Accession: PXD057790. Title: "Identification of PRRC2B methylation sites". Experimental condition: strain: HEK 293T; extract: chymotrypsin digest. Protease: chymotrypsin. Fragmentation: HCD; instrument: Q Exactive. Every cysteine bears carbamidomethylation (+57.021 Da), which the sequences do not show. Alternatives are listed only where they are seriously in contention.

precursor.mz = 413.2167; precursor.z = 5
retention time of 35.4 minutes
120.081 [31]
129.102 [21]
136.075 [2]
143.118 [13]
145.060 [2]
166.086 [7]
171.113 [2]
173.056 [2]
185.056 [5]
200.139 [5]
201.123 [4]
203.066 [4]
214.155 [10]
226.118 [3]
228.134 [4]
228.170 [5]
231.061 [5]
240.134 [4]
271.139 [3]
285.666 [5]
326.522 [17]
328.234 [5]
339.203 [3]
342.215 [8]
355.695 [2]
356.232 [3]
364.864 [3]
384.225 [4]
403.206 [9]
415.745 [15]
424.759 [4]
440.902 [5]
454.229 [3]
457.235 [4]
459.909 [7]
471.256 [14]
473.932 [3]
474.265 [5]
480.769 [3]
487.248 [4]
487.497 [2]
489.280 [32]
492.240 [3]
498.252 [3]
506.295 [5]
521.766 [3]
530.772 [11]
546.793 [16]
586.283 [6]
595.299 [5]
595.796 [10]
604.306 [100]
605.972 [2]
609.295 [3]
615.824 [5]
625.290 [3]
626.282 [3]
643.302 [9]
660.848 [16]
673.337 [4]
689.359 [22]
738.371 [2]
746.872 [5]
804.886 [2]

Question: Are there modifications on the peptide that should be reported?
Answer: No, nothing to report.

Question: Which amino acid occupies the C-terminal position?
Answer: Residue: phenylalanine (F).

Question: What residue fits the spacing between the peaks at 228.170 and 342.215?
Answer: Gap 114.045: asparagine (N), residue mass 114.043.

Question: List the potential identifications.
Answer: VKNLDDGIDDERLRKEF
Confidence in the match: near certain, 99%
Alternative assignments: none close

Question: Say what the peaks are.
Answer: 120.08 [immonium F] | 143.12 [int(GI-CO)] | 145.06 [int(DG-CO)] | 166.09 [y(1)] | 171.11 [int(GI)] | 173.06 [int(DG)] | 200.14 [int(NL-CO)] | 203.07 [int(DD-CO)] | 228.13 [int(NL)] | 228.17 [b(2)] | 231.06 [int(DD)] | 285.67 [b(5)++] | 326.52 [y(7)+++] | 342.22 [b(3)] | 364.86 [y(8)+++] | 403.21 [y(9)+++] | 424.76 [y(6)++] | 440.90 [y(10)+++] | 459.91 [y(11)+++] | 471.26 [int(KNLD)] | 480.77 [y(7)-NH3++] | 489.28 [y(7)++] | 498.25 [y(12)+++] | 546.79 [y(8)++] | 595.30 [y(9)-H2O++] | 595.80 [y(9)-NH3++] | 604.31 [y(9)++] | 660.85 [y(10)++] | 689.36 [y(11)++] | 746.87 [y(12)++]

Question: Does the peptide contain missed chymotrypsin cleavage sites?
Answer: Missed cleavages: 2; C-terminal to L4 and L13.

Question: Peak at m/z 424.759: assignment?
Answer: The peak at m/z 424.759 comes from y(6)++, that is, the last 6 residues (RLRKEF), charge 2+.